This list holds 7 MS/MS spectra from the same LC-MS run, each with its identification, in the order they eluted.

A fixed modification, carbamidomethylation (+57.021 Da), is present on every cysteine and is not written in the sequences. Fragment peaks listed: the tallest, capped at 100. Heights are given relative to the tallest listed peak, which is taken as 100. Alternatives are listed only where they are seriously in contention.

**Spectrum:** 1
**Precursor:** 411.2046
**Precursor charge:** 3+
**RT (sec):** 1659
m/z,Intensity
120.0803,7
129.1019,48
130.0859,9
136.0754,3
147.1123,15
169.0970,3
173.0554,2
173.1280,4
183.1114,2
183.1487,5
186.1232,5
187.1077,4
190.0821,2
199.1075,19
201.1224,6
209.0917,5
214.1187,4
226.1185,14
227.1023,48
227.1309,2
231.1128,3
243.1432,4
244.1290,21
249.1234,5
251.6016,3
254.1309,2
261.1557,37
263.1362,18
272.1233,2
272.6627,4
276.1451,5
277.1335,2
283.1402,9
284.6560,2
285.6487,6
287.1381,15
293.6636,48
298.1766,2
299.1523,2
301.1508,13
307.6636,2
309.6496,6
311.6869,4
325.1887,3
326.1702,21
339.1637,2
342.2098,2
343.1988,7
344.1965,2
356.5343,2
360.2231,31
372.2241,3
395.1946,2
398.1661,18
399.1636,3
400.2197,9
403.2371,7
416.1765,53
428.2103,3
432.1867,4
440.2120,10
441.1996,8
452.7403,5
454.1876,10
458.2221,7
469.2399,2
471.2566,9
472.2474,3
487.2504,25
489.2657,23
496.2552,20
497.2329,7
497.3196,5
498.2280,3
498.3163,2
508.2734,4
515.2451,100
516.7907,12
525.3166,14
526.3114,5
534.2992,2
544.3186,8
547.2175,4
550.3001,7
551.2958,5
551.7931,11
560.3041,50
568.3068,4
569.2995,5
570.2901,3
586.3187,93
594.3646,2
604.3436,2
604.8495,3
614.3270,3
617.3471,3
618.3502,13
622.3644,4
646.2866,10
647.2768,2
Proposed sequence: DGKDVMPEVNK
Reliability: 99%
PTMs: none
Error: +0.4 ppm
Explained intensity: 65%
Precursor neutral mass: 1230.592 Da
Stretches of unproven order: D1-G2
Peak assignments:
y1-H2O	129.1019
y1-NH3	130.0859
y1	147.1123
b2	173.0554
internal GK	186.1232
internal PE-CO	199.1075
internal PE-H2O	209.0917
internal VN	214.1187
internal PE	227.1023
y2-H2O	243.1432
y2-NH3	244.1290
b5-H2O^2	249.1234
y2	261.1557
b3-H2O	283.1402
y5-H2O^2	284.6560
y5^2	293.6636
b3	301.1508
internal PEV	326.1702
y3-NH3	343.1988
y3	360.2231
b4-H2O	398.1661
internal GKDV	400.2197
b4	416.1765
internal PEVN	440.2120
y4-H2O	471.2566
a5	487.2504
y4	489.2657
b5-H2O	497.2329
b5	515.2451
y5-H2O	568.3068
y5	586.3187
b6	646.2866

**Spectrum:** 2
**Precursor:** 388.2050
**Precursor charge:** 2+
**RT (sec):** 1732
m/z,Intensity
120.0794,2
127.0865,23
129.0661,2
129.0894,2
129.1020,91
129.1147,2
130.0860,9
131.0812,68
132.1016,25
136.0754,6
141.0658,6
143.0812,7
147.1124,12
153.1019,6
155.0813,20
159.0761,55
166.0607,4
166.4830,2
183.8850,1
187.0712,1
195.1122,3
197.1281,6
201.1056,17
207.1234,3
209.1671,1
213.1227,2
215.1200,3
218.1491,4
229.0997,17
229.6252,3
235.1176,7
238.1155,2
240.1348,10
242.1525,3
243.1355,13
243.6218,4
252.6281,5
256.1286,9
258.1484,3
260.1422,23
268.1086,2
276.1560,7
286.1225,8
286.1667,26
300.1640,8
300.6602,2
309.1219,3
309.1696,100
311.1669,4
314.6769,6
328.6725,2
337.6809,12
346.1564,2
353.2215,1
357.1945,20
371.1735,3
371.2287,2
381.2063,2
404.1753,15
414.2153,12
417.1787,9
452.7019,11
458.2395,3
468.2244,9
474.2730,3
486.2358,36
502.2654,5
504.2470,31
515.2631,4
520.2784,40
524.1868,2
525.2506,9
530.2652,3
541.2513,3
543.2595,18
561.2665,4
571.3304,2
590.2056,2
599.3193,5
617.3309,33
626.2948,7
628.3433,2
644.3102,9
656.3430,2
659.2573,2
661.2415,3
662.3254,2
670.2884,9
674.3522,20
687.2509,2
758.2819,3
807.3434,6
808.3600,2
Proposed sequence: TGPMKEI
Reliability: 95%
PTMs: none
Error: +1.1 ppm
Explained intensity: 59%
Precursor neutral mass: 774.395 Da
Stretches of unproven order: M4-K5
Peak assignments:
internal GP-CO	127.0865
a2	131.0812
y1	132.1016
b2-H2O	141.0658
internal GP	155.0813
b2	159.0761
internal PM-CO	201.1056
internal PM	229.0997
b3-H2O	238.1155
y2-H2O	243.1355
b3	256.1286
internal MK	260.1422
internal GPM	286.1225
y5-H2O^2	300.1640
y5^2	309.1696
y6-H2O^2	328.6725
y6^2	337.6809
internal PMK	357.1945
y3-H2O	371.2287
internal GPMK	414.2153
internal PMKE	486.2358
y4-H2O	502.2654
b5	515.2631
y4	520.2784
y5-H2O	599.3193
y5	617.3309
b6-H2O	626.2948
b6	644.3102
y6-H2O	656.3430
y6	674.3522

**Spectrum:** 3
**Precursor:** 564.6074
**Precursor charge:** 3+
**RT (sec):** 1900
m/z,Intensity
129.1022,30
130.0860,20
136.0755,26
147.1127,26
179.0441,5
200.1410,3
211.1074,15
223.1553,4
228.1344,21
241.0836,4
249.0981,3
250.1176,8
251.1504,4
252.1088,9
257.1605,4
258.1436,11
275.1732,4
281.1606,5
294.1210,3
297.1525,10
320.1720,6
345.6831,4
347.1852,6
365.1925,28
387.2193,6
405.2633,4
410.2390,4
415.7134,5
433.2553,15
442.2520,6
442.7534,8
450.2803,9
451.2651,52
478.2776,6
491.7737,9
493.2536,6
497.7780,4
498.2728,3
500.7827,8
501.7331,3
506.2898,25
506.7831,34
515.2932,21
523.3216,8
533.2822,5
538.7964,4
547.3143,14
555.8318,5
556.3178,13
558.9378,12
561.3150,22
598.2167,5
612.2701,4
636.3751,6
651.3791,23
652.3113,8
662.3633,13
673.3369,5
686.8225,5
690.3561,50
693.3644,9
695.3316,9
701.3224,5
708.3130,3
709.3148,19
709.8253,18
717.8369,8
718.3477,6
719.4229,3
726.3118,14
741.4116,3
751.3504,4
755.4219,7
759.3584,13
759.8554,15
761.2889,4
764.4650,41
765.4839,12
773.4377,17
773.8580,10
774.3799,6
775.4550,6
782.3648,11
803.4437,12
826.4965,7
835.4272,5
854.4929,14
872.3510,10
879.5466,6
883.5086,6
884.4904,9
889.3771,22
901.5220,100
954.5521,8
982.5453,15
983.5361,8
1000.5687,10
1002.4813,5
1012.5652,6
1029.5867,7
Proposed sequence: QQDETHKLESWLR and a sodium ion in place of a proton (+21.982 Da), position not fixed by the fragments
Reliability: 90%
Precursor neutral mass: 1690.800 Da
Peak assignments:
y4^2	281.1606
y5^2	345.6831
b8^2	501.7331
parent-NH3^3	558.9378
y4	561.3150
y5-NH3	673.3369
y5	690.3561
y11-NH3^2	709.8253
y11^2	718.3477
b12^2	759.3584
b12^2 isotope	759.8554
b6	761.2889
y12-NH3^2	773.8580
y6	803.4437
b7-NH3	872.3510
b7	889.3771

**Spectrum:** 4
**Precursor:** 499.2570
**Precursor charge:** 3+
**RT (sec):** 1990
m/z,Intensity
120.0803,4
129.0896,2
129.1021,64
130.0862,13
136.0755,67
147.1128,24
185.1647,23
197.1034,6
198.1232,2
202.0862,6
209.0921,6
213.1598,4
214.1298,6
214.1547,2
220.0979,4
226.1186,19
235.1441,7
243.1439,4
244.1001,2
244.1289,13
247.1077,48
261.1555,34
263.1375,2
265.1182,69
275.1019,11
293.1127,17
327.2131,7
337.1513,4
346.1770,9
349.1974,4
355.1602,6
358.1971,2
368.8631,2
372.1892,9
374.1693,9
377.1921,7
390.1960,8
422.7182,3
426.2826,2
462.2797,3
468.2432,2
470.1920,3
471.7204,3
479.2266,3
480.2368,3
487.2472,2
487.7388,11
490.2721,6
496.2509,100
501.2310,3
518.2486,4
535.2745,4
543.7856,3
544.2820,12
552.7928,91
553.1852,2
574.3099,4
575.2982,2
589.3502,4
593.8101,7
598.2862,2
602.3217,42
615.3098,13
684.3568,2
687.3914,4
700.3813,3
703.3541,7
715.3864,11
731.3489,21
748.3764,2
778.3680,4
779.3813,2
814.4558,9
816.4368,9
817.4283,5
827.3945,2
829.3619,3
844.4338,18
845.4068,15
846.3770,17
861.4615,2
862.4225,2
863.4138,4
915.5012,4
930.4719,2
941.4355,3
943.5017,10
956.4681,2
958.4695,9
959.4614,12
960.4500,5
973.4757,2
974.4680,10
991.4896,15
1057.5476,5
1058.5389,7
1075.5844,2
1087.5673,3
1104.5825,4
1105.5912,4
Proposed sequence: EYVIGRYPQENK
Reliability: 99%
PTMs: none
Error: +1.7 ppm
Explained intensity: 70%
Precursor neutral mass: 1494.749 Da
Stretches of unproven order: E1-Y2, G5-R6
Peak assignments:
y1-H2O	129.1021
y1-NH3	130.0862
Y immonium	136.0755
y1	147.1128
internal VI-CO	185.1647
internal PQ-CO	198.1232
internal VI	213.1598
internal GR	214.1298
internal PQ	226.1186
internal YV-CO	235.1441
y2-H2O	243.1439
y2-NH3	244.1289
y2	261.1555
internal YV	263.1375
a2	265.1182
b2-H2O	275.1019
b2	293.1127
internal IGR	327.2131
internal PQE-H2O	337.1513
internal PQE	355.1602
y9^3	368.8631
y3-H2O	372.1892
b3-H2O	374.1693
internal GRY	377.1921
y3	390.1960
internal VIGR	426.2826
b4-H2O	487.2472
y8-NH3^2	487.7388
y8^2	496.2509
y4-NH3	501.2310
y4	518.2486
y9-H2O^2	543.7856
b5-H2O	544.2820
y9^2	552.7928
y10-NH3^2	593.8101
y5-NH3	598.2862
y10^2	602.3217
y5	615.3098
b6-H2O	700.3813
parent^2	748.3764
y6	778.3680
y8-H2O	973.4757
y8-NH3	974.4680
y8	991.4896
y9-NH3	1087.5673
y9	1104.5825
y9 isotope	1105.5912

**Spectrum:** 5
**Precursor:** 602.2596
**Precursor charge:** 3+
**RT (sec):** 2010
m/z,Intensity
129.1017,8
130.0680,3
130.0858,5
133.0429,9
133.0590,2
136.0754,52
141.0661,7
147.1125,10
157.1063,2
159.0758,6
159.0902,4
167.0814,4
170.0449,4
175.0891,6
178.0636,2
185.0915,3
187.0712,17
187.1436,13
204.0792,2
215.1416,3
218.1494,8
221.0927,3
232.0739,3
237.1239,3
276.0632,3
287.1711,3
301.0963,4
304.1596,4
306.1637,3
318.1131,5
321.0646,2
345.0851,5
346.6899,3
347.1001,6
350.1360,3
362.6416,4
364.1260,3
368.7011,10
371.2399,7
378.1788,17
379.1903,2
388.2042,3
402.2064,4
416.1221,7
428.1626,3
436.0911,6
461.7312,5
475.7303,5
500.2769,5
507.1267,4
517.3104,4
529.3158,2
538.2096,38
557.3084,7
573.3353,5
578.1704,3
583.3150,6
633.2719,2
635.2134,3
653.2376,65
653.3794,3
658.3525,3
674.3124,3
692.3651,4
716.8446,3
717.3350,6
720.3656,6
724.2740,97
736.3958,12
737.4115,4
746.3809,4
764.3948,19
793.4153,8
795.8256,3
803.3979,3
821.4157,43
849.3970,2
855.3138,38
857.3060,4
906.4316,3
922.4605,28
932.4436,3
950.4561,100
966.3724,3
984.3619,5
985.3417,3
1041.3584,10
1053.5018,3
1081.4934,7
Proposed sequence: TLRETYGEMADCCAK
Reliability: 99%
PTMs: only the fixed ones
Error: -1.1 ppm
Explained intensity: 78%
Precursor neutral mass: 1803.757 Da
Stretches of unproven order: T1-L2, T5-Y6
Peak assignments:
y1-H2O	129.1017
y1-NH3	130.0858
C(cam) immonium	133.0429
Y immonium	136.0754
y1	147.1125
internal GE-CO	159.0758
internal GE	187.0712
a2	187.1436
internal CA-CO	204.0792
b2	215.1416
y2	218.1494
internal YG	221.0927
internal CA	232.0739
internal DC	276.0632
y5-H2O^2	318.1131
internal ADC	347.1001
internal YGE	350.1360
y6^2	362.6416
b3	371.2399
y3	378.1788
b7-H2O^2	402.2064
y7^2	428.1626
b8^2	475.7303
b4	500.2769
y4	538.2096
b5-H2O	583.3150
y5	653.2376
y6	724.2740
a6	736.3958
b6-H2O	746.3809
b6	764.3948
a7	793.4153
y13^2	795.8256
b7-H2O	803.3979
b7	821.4157
y7	855.3138
a8	922.4605
b8-H2O	932.4436
b8	950.4561
y8	984.3619
a9	1053.5018
b9	1081.4934

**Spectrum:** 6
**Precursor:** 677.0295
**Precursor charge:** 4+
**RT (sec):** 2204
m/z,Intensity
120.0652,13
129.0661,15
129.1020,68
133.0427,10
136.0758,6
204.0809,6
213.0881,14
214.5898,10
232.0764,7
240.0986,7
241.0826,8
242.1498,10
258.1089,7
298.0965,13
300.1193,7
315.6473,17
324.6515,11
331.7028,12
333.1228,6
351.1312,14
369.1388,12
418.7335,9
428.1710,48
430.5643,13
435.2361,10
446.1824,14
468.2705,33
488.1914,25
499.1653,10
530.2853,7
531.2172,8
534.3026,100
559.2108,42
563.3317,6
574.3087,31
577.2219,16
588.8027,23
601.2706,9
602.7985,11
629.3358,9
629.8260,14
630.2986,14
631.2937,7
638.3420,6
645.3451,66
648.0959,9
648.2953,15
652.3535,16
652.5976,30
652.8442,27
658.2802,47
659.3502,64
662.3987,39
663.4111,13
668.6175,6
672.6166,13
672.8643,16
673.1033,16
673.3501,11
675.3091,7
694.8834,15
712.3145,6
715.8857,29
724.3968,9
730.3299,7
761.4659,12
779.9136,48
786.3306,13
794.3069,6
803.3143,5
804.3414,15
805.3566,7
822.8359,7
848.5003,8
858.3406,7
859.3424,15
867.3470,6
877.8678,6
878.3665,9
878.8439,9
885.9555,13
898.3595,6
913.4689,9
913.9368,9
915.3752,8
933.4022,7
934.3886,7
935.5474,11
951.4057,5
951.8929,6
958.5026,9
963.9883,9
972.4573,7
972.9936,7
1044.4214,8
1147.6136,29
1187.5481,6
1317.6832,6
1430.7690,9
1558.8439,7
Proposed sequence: ECRMVQEQCCHSQLEELHCAT
Reliability: 99%
PTMs: only the fixed ones
Error: -1.2 ppm
Explained intensity: 25%
Precursor neutral mass: 2704.089 Da
Stretches of unproven order: C2-R3, V5-Q6, C9-H11, L14-E15, C19-A20
Peak assignments:
y1	120.0652
C(cam) immonium	133.0427
b3-H2O^2	214.5898
y3-H2O	333.1228
y3	351.1312
b3-H2O	428.1710
b3	446.1824
y4	488.1914
b4-H2O	559.2108
b4	577.2219
y5	601.2706
b5-H2O	658.2802
y6-H2O	712.3145
y6	730.3299
b6-H2O	786.3306
b12-H2O^2	794.3069
b12^2	803.3143
b6	804.3414
y13^2	822.8359
b13-H2O^2	858.3406
y20^3	859.3424
b13^2	867.3470
y14-H2O^2	877.8678
y14-H2O^2 isotope	878.3665
b7-H2O	915.3752
b7	933.4022
y8	972.4573
b8-NH3	1044.4214
y10	1187.5481

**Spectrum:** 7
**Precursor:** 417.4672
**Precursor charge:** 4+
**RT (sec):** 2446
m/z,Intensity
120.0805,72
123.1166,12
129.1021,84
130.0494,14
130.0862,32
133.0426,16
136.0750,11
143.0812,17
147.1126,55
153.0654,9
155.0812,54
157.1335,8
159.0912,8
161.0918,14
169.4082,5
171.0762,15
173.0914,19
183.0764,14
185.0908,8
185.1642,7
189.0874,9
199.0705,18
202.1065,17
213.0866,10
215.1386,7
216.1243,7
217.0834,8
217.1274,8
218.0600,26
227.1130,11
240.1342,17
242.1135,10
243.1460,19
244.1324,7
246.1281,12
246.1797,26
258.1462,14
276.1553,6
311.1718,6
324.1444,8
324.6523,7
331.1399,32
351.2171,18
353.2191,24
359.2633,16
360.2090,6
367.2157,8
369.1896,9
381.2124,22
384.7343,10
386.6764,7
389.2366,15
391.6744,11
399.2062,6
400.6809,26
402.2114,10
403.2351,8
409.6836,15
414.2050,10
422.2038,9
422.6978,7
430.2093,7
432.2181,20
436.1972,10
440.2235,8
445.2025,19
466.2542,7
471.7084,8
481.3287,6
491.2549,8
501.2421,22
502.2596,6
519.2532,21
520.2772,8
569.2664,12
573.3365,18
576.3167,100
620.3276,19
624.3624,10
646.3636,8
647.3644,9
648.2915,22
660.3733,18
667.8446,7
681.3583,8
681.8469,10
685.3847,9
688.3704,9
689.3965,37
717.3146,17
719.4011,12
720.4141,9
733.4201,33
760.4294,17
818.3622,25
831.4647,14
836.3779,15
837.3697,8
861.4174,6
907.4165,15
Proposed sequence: SRSTSESTAALGCLVK
Reliability: 99%
PTMs: only the fixed ones
Error: +2.5 ppm
Explained intensity: 41%
Precursor neutral mass: 1665.840 Da
Stretches of unproven order: S1-T4, S7-T8, G12-C13
Peak assignments:
y1-H2O	129.1021
y1-NH3	130.0862
C(cam) immonium	133.0426
y1	147.1126
b2-NH3	227.1130
y2	246.1797
b6^2	324.6523
internal LGC	331.1399
y3	359.2633
b8-H2O^2	409.6836
b4-H2O	414.2050
internal GCLV	430.2093
b4	432.2181
b9-H2O^2	445.2025
a5	491.2549
b5-H2O	501.2421
y4-NH3	502.2596
b5	519.2532
y5	576.3167
b6	648.2915
y6	689.3965
b7-H2O	717.3146
y7	760.4294
b8-H2O	818.3622
y8	831.4647
b8	836.3779
b9	907.4165

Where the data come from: Derived from Homo sapiens. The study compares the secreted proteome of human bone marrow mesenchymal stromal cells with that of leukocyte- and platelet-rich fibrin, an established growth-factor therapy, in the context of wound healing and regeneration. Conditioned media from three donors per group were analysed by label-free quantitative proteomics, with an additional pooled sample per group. Sample details: material: L-PRF conditioned medium; extract: conditioned medium, 3 kDa ultrafiltration. Proteins were proteolysed with trypsin. Instrument and fragmentation method: LTQ Orbitrap Elite, HCD.